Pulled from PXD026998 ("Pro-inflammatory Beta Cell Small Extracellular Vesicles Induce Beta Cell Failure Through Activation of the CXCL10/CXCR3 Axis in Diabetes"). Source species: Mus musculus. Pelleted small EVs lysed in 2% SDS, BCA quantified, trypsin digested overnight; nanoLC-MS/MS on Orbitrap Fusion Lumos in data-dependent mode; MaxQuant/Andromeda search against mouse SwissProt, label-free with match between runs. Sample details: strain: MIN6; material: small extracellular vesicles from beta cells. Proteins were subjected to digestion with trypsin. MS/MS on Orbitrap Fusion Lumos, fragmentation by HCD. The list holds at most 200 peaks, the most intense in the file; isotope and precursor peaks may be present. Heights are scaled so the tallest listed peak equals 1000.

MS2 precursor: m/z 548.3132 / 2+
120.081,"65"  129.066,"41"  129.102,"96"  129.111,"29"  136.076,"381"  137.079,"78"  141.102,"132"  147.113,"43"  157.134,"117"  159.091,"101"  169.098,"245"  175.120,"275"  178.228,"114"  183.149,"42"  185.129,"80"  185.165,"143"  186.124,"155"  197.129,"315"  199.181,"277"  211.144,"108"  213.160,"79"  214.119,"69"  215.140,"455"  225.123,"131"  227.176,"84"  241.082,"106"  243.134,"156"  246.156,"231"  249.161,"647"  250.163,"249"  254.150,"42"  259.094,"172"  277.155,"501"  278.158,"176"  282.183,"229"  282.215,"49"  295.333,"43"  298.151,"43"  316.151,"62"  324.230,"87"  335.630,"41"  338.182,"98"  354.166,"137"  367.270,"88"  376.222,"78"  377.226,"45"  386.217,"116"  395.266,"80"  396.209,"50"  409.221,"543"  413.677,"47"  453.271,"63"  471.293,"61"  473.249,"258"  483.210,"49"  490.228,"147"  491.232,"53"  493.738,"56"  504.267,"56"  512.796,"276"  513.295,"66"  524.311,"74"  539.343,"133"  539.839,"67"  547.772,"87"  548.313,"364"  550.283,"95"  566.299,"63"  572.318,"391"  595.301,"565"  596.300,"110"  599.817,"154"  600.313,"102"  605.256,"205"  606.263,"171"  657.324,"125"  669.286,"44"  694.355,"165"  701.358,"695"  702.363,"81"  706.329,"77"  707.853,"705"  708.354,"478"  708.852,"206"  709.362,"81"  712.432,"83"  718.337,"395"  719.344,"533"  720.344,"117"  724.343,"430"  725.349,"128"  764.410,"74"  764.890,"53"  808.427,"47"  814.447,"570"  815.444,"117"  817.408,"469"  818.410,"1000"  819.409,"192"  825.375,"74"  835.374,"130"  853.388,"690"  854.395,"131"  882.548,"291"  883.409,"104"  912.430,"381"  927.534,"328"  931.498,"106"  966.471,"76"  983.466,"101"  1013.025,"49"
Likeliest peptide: APLLEVSPGGR - secure, 99%
Modifications: none; Chemical formula: C48H82N14O15; Precursor error: +3.1 ppm; Bond coverage: 8 of 10; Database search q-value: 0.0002; Taxon: Mus musculus; Residues whose order the peaks leave open: P8-G10
Fragment ions: a2 at 141.102 | b2 at 169.098 | y1 at 175.120 | b3 at 282.183 | EVS internal at 316.151 | PLL internal at 324.230 | a4 at 367.270 | y4 at 386.217 | b4 at 395.266 | PLLE internal at 453.271 | y5 at 473.249 | y10 2+ at 512.796 | y10 2+ M+1 at 513.295 | b5 at 524.311 | precursor 2+ at 548.313 | y6 at 572.318 | y7 at 701.358 | y7 M+1 at 702.363 | y8 at 814.447 | y8 M+1 at 815.444 | y9 at 927.534
Further peaks fit a co-eluting peptide: ELEEWYAR (2+, m/z 548.26): b2 at 243.134 | y2 at 246.156 | y3 at 409.221 | y4 at 595.301 | y5 at 724.343 | y6 at 853.388 | y7 at 966.471